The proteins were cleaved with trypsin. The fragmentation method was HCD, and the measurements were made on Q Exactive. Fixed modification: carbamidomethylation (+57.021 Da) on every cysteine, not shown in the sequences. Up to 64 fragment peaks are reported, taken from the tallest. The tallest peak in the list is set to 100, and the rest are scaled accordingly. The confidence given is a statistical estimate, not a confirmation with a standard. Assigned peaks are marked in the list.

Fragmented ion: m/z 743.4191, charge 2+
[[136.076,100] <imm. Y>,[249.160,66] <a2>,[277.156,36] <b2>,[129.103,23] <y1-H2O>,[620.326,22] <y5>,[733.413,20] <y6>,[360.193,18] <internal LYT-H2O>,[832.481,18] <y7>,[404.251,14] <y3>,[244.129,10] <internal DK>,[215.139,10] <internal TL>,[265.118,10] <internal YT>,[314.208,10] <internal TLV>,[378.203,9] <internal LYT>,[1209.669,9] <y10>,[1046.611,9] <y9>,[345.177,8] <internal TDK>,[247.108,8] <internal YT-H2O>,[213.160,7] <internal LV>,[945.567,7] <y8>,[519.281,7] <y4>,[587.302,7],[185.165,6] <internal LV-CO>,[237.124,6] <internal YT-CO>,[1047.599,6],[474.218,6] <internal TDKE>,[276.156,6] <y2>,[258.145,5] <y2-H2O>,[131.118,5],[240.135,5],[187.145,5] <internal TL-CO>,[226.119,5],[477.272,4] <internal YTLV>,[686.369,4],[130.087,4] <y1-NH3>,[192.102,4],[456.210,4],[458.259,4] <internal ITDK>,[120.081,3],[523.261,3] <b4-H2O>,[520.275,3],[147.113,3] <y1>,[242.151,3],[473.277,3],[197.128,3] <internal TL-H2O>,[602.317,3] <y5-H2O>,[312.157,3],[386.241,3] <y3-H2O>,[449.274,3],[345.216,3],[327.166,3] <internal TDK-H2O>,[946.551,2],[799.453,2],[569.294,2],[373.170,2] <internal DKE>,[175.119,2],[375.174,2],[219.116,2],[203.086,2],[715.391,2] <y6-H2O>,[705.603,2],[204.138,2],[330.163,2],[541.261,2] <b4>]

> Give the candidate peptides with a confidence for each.
YLYTLVITDKEK
Estimated confidence: 99%

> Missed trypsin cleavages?
1 skipped, after K10.

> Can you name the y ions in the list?
y1, y2, y3, y4, y5, y6, y7, y8, y9 and y10.